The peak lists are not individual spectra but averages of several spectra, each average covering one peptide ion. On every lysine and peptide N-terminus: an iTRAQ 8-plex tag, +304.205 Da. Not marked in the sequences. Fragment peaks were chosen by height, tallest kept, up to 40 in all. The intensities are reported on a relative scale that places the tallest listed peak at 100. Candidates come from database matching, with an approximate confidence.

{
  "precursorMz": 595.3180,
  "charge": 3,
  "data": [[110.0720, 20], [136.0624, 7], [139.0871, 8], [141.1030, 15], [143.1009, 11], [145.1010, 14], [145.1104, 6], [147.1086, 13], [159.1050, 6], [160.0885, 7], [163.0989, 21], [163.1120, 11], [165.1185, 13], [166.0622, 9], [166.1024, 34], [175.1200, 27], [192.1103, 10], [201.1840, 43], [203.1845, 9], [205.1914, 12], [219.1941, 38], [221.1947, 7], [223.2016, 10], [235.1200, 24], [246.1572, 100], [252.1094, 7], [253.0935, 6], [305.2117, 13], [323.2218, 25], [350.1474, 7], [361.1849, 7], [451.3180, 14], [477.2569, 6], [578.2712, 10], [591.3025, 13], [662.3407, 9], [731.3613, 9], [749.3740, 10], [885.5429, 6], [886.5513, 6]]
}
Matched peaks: 451.3180 y1 +K, 477.2569 b2 +GN[Deamidated], 591.3025 b3 +N, 662.3407 b4 +A, 749.3740 b5 +S, 731.3613 b5-H2O, 305.2117 whole tag
Proposed sequence: GN[Deamidated]NASPAGSGNTK - 80%; else GNN[Deamidated]ASPAGSGNTK - 10%
Same sequence; the site is what is uncertain.
Species: Escherichia coli

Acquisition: The sample was obtained from Escherichia coli. The spectra were recorded with HCD fragmentation.